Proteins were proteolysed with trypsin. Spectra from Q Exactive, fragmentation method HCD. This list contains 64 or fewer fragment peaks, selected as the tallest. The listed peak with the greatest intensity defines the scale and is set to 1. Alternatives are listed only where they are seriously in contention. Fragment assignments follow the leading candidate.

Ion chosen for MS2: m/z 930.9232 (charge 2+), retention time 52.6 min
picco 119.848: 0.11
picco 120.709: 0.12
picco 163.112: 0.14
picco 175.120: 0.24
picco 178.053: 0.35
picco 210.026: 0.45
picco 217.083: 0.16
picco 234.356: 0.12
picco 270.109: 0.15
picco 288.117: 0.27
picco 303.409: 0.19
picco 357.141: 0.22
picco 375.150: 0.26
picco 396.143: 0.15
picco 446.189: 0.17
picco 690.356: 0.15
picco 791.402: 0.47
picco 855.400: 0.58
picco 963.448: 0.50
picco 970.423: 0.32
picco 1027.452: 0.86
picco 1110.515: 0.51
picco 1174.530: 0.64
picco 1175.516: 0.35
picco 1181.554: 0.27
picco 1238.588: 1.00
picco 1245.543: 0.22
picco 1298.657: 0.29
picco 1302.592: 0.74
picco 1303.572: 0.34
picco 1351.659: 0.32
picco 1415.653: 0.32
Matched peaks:
175.120 y1
855.400 y7
970.423 y8
1027.452 y9
1174.530 y10
1245.543 y11
1302.592 y12
1415.653 y13
375.150 b4
446.189 b5
791.402 y7-CH4SO
963.448 y9-CH4SO
1110.515 y10-CH4SO
1181.554 y11-CH4SO
1351.659 y13-CH4SO
357.141 b4-H2O
217.083 int. SE
270.109 int. SEA-H2O
288.117 int. SEA
Peptide: ASSEALGAFGN[Deamidated]GSM[Oxidation]FIER (confidence 98%)
Mods: deamidation on N11 and oxidation on M14 | Error: -2.2 ppm | Intensity explained: 66% | Precursor neutral mass: 1859.832 Da | Order not shown by the fragments: A1-E4, G12-E17